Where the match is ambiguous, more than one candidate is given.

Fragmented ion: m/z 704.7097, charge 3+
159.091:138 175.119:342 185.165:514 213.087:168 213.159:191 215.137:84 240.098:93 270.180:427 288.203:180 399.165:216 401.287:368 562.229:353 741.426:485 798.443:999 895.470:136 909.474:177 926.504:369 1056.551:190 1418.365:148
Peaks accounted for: 798.44 = y7, 185.17 = a2, 741.43 = y6, 270.18 = b3, 926.50 = y8, 401.29 = y3, 562.23 = int. PDWY, 175.12 = y1, 399.17 = int. PDW, 213.16 = b2, 1056.55 = prec++, 288.20 = y2, 909.47 = y8-NH3, 213.09 = int. PD, 159.09 = immonium W
Proposed peptide: VLGLPDWYIEQGPQDLLR
Estimated confidence: uncertain
Alternatives: VIGLPDWYIEQGPQDLLR (uncertain)
Mass alone cannot separate the I and L versions.
Neutral mass: 2111.107 Da

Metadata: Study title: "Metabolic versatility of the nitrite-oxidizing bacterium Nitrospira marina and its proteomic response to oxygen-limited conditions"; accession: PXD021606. The biological material was derived from Nitrospira marina Nb-295. Experimental condition: strain: Nb-295; material: cells. The digestion used trypsin. What were the spectra measured on? Q Exactive.